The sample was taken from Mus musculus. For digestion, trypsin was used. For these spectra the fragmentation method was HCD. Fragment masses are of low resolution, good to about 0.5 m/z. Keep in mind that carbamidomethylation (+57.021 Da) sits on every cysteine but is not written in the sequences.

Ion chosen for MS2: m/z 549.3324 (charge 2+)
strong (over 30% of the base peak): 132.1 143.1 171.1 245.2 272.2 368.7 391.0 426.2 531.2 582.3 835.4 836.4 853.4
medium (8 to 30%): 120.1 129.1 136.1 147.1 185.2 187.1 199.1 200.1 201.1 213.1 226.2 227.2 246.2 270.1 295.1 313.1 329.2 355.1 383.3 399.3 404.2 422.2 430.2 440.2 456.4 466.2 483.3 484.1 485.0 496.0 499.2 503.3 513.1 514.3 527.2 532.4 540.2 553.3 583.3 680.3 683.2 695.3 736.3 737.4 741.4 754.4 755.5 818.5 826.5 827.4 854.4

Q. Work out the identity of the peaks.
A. 132.1 (y1 +L); 245.2 (y2 +I); 514.3 (y5 +IGV); 826.5 (y8 +PSQ); 171.1 (b2 +GL); 272.2 (b3 +T); 754.4 (b8); 853.4 (b9 +V); 383.3 (y4-H2O); 680.3 (b7-NH3); 736.3 (b8-H2O); 835.4 (b9-H2O); 143.1 (a2); 540.2 (prec-H2O^2+); 827.4 (y8 13C); 836.4 (b9-H2O 13C); 854.4 (b9 13C)

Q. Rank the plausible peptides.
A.
1. GLTPSQIGVIL (near certain)